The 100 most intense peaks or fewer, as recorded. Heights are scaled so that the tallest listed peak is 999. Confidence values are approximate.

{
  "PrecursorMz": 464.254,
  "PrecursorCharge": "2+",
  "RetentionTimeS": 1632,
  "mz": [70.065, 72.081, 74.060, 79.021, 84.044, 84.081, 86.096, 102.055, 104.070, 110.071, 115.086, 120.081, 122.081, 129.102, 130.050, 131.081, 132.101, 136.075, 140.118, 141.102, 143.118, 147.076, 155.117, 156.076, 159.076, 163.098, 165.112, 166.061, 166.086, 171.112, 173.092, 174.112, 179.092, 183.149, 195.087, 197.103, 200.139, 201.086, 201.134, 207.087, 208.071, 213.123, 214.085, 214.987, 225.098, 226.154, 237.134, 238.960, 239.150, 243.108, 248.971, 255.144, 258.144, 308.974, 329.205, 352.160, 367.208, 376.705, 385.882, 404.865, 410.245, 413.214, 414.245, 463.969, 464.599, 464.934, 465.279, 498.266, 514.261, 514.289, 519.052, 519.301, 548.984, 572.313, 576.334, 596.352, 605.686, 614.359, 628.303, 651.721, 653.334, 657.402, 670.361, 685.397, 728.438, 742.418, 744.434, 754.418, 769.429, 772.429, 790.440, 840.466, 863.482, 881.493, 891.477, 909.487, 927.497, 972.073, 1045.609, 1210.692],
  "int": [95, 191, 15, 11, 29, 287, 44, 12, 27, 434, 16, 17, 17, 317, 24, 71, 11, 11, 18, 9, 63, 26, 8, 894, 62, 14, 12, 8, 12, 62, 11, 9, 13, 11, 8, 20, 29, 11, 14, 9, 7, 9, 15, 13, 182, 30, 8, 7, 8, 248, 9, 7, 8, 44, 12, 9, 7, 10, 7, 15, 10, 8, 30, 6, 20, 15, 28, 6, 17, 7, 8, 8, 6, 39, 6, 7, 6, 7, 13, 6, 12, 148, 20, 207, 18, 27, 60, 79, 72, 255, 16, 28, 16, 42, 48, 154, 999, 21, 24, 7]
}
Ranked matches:
#1 SAVRTGISH [confident]
Modified residues: none
Chemical formula: C38H66N14O13
Theoretical neutral mass: 926.4934 Da
Explained intensity: 70%
Backbone bonds with an ion: 8 of 8
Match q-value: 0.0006
Taxon: Homo sapiens
Annotation:
- immonium V, 72.08
- immonium T, 74.06
- immonium L/I, 86.10
- immonium H, 110.07
- a2, 131.08
- AV-CO internal, 143.12
- y1, 156.08
- b2, 159.08
- AV internal, 171.11
- y2-H2O, 225.10
- y2, 243.11
- b3, 258.14
- y7-NH3²⁺, 376.71
- y4, 413.21
- b4, 414.25
- b5-NH3, 498.27
- y5, 514.26
- b6, 572.31
- y6-NH3, 653.33
- a7, 657.40
- y6, 670.36
- b7, 685.40
- a8, 744.43
- b8-H2O, 754.42
- y7, 769.43
- b8, 772.43
- y8, 840.47
- parent, 927.50

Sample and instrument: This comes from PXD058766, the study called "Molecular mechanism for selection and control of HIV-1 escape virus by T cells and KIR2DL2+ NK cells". The study's record names Homo sapiens and Human immunodeficiency virus 1. The sample: strain: CD4.221-C*12:02; material: B lymphoblastoid cells; treatment: HIV-1 NL4-3 infection; genotype: virus wild type; time: 3 days post infection; extract: HLA class I peptides (W6/32 immunoprecipitation); fraction: odd fraction pool. Sample preparation did not include digestion with a protease. Analysis was carried out on Q Exactive HF.